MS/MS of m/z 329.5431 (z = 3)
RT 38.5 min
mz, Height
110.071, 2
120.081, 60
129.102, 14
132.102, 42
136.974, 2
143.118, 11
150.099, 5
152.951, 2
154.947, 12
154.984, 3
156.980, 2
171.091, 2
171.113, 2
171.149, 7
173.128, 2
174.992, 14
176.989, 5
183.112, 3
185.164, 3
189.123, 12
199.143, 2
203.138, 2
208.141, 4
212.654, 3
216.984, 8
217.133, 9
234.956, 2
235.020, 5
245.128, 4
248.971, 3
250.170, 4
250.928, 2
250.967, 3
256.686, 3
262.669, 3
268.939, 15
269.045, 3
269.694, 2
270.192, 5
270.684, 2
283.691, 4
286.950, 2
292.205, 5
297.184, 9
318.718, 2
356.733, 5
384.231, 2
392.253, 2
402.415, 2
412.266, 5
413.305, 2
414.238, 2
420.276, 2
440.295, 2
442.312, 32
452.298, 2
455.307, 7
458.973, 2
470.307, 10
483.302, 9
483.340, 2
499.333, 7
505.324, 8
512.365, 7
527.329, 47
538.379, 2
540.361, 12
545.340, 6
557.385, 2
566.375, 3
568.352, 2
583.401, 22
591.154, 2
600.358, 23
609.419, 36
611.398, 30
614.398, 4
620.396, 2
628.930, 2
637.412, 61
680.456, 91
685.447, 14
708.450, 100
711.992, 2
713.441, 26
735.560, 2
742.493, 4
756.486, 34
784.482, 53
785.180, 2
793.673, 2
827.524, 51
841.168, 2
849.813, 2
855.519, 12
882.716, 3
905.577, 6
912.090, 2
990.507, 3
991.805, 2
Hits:
#1 FPKARIAAL (99%)
Chemical formula: C47H79N13O10
Error: +0.2 ppm
Explained intensity: 38%
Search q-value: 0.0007
Measured neutral mass: 985.607 Da
Order taken from the database: A4-R5
Peak annotations: 120.08: imm F; 132.10: y1; 203.14: y2; 217.13: a2; 245.13: b2; 384.23: b7-NH3(2+); 412.27: internal ARIA; 420.28: y8(2+); 566.38: internal PKARI; 600.36: b5; 614.40: y6; 637.41: internal PKARIA; 685.45: a6; 713.44: b6; 742.49: y7; 756.49: a7; 784.48: b7; 827.52: a8; 855.52: b8

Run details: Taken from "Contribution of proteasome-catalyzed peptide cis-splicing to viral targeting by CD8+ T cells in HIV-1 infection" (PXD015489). Sample from Homo sapiens. Recorded for this sample: strain: C8166; material: T cell line cells; treatment: uninfected; extract: HLA class I-bound peptides (W6/32 immunoprecipitation). The peptides were not produced by a protease digestion step. The peptides were measured on Orbitrap Fusion Lumos.